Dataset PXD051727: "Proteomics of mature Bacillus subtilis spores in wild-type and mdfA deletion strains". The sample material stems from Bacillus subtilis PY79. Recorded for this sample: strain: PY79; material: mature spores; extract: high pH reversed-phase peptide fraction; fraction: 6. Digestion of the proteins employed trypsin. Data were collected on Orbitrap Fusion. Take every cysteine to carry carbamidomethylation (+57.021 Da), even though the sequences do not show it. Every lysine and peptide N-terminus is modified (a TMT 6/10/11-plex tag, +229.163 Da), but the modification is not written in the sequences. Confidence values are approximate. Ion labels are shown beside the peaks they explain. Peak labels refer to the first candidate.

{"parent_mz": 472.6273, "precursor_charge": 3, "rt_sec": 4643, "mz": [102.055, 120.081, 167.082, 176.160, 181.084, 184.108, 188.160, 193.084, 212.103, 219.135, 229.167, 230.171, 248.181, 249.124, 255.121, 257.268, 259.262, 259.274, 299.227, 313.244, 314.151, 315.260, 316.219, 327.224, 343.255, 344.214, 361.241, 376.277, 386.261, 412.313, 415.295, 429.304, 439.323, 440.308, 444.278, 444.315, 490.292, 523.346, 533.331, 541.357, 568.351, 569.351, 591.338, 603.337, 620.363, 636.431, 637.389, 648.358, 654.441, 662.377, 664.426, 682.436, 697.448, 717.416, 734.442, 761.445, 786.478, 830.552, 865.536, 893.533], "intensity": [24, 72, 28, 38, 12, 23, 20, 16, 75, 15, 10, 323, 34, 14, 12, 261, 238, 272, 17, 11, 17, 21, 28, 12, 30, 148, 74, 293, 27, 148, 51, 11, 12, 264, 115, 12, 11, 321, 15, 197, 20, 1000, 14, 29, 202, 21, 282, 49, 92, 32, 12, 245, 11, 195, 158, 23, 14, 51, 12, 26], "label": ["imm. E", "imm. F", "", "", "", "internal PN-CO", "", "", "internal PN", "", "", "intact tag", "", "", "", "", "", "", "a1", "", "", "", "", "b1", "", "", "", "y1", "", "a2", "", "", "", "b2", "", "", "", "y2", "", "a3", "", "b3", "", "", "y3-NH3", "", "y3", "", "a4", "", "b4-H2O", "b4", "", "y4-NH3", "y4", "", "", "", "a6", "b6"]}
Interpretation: PIELPNFK
Est. probability: 99%
Other possibilities: none
PTMs: only the fixed ones; Chemical formula: C62[13C]8H112N12[15N]2O16; Monoisotopic mass: 1414.8590 Da; Error: +0.8 ppm; Explained intensity: 69%; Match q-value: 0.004; Source protein: Dihydrolipoyl dehydrogenase (pdhD, P21880); Residues: 151-158; Residues the ladder does not order: none